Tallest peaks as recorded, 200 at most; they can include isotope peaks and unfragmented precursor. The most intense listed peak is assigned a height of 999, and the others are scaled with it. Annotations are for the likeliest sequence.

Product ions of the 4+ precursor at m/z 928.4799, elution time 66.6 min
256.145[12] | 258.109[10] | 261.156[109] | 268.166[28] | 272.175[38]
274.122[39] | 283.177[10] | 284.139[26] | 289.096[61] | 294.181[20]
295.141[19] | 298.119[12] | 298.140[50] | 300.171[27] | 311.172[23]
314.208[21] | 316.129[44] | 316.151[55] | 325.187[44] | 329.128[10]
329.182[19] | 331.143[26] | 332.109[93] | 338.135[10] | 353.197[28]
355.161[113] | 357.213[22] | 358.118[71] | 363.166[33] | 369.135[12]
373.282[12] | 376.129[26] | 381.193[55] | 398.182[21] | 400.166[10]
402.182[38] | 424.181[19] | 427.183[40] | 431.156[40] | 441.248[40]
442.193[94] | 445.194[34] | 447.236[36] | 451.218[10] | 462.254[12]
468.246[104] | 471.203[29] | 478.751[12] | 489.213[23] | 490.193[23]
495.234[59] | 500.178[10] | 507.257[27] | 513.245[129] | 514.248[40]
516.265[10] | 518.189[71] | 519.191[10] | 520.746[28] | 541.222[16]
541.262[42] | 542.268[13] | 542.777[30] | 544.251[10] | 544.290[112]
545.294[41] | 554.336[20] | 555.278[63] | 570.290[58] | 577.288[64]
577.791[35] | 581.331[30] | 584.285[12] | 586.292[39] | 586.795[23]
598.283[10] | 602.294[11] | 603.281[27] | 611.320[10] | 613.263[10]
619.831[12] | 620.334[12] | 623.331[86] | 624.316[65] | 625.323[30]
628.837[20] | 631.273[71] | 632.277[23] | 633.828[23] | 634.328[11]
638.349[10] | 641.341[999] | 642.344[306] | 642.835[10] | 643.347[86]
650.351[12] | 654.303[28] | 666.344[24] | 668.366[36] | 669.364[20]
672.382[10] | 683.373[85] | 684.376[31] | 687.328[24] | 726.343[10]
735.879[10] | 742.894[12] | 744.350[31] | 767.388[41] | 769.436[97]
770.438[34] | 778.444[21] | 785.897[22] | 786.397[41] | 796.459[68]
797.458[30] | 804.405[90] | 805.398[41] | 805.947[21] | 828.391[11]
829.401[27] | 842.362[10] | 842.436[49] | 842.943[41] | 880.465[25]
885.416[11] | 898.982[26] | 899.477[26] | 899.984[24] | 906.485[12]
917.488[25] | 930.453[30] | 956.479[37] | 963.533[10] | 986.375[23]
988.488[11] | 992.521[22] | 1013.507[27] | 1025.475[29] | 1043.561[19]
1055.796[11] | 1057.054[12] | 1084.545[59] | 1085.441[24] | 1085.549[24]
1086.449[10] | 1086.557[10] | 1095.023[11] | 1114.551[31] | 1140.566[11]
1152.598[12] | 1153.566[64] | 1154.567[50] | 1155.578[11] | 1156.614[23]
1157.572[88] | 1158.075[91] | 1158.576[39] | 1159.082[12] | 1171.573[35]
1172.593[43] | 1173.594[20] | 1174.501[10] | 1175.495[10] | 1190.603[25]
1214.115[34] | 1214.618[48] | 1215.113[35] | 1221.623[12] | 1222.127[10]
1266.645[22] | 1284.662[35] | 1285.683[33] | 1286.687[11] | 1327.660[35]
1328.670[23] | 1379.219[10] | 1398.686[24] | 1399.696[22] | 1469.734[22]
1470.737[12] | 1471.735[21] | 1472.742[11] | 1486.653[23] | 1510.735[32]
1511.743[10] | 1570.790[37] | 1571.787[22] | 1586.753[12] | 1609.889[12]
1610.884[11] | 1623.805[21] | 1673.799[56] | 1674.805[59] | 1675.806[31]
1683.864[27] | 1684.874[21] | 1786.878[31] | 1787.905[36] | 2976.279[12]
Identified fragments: y2 +NK 261.156 | y3 +W 447.236 | y4 +P 544.290 | y5 +P 641.341 | y6 +Y 804.405 | y7 +L 917.488 | y9 +C(+57.02)I 1190.603 | y10 +H 1327.660 | y11 +A 1398.686 | y12 +A 1469.734 | y13 +T 1570.790 | y13 2+ 785.897 | y14 +L 1683.864 | y14 2+ 842.436 | y15 2+ +I 898.982 | y19 2+ 1157.572 | y20 2+ +I 1214.115 | b4 441.248 | b5 +E 570.290 | b6 +L 683.373 | b7 +L 796.459 | b8 +C(+57.02) 956.479 | b8 2+ 478.751 | b9 +G 1013.507 | b9 2+ 507.257 | b10 +A 1084.545 | b10 2+ 542.777 | b11 +S 1171.573 | b11 2+ 586.292 | b12 +L 1284.662 | b12 2+ 642.835 | b14 2+ +IS 742.894 | y5-NH3 624.316 | b6-NH3 666.344 | b7-H2O 778.444 | b11-H2O 1153.566 | b11-H2O 2+ 577.288 | b12-H2O 1266.645 | b12-H2O 2+ 633.828 | b29-H2O 2+ 1623.805 | internal PW-CO 256.145 | internal QE 258.109 | internal WI-CO 272.175 | internal LC(+57.02) 274.122 | internal PW 284.139 | internal C(+57.02)GA 289.096 | internal EW-H2O 298.119 | internal ISD-H2O 298.140 | internal WI 300.171 | internal SLI 314.208 | internal EW 316.129 | internal ISD 316.151 | internal GASL 329.182 | internal LC(+57.02)G 331.143 | internal SDE 332.109 | internal PQE 355.161 | internal LTAA 357.213 | internal AHC(+57.02) 369.135 | internal C(+57.02)GAS 376.129 | internal PPW 381.193 | internal PWN 398.182 | internal LC(+57.02)GA 402.182 | internal DEW 431.156 | internal SPQE 442.193 | internal ISDE 445.194 | internal PQEL 468.246 | internal PPWN 495.234 | internal SDEW 518.189 | internal YPPW 544.251 | internal PQELL 581.331 | internal SDEW isotope 519.191 | y4 isotope 545.294 | b11-H2O 2+ isotope 577.791 | b11 2+ isotope 586.795 | y5-NH3 isotope 625.323 | b12-H2O 2+ isotope 634.328 | y5 isotope 642.344 | y5 2nd isotope 643.347 | b6 isotope 684.376 | y13 2+ isotope 786.397 | b7 isotope 797.458 | y14 2+ isotope 842.943 | y15 2+ isotope 899.477 | y15 2+ 2nd isotope 899.984 | b10 isotope 1085.549 | b10 2nd isotope 1086.557 | b11-H2O isotope 1154.567 | b11-H2O 2nd isotope 1155.578 | y19 2+ isotope 1158.075 | y19 2+ 2nd isotope 1158.576 | y19 2+ 3rd isotope 1159.082 | y20 2+ isotope 1214.618 | y20 2+ 2nd isotope 1215.113 | y10 isotope 1328.670 | y11 isotope 1399.696 | y12 isotope 1470.737 | y12 2nd isotope 1471.735 | y12 3rd isotope 1472.742 | y13 isotope 1571.787 | y14 isotope 1684.874
Best hit: KSPQELLC(+57.02)GASLISDEWILTAAHC(+57.02)ILYPPWNK
Chance of being right: 99%
Explained intensity: 68%
Bond coverage: 24 of 31
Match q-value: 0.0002
Neutral mass: 3709.890 Da
Stretches of unproven order: K1-Q4, D15-W17, C24-I25, N31-K32

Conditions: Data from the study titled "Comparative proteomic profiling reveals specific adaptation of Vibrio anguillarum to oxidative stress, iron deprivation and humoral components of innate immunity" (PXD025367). Cultures in LB with 2% salt (LBs20) at 25°C harvested at several OD600 values or grown in M9va with salmon serum; pellet and secretome separated, bead homogenization, TCA precipitation, trypsin digestion, nanoLC-MS/MS on Ultimate 3000 with Q Exactive. Recorded for this sample: organism: Vibrio anguillarum. Proteolysis was carried out with trypsin. Which instrument and fragmentation? Q Exactive and HCD.